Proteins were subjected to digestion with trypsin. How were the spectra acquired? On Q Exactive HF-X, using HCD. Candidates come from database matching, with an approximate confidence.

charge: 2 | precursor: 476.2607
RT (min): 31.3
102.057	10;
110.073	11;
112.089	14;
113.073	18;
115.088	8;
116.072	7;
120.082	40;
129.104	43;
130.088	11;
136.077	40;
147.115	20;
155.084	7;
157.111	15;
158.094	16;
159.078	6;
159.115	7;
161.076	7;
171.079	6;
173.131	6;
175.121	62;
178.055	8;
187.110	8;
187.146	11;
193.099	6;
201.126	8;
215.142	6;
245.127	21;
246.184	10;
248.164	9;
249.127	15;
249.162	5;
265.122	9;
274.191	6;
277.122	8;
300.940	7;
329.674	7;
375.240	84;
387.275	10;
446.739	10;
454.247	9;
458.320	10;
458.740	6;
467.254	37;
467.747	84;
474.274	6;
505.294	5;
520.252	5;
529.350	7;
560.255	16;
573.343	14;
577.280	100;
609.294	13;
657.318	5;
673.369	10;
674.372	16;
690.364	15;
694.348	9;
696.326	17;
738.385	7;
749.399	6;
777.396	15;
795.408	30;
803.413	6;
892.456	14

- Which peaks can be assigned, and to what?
  112.089: imm. R-NH3, 120.082: imm. F, 157.111: y1-H2O, 158.094: y1-NH3, 173.131: IS-CO internal, 175.121: y1, 201.126: IS internal, 245.127: y2-NH3, 249.127: FT internal, 375.240: y3, 467.254: prec-H2O++, 467.747: prec-NH3++, 560.255: b5-NH3, 577.280: b5, 690.364: b6, 738.385: y6, 749.399: a7, 777.396: b7, 795.408: y7

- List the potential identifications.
  * RGFTN[Deamidated]ISR 0.99

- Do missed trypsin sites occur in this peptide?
  After R1; 1 in total.

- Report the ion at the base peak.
  At m/z 577.280 the ion is b5, which denotes the first 5 residues (RGFTN), charge 1+.

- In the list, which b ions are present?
  b5, b6 and b7.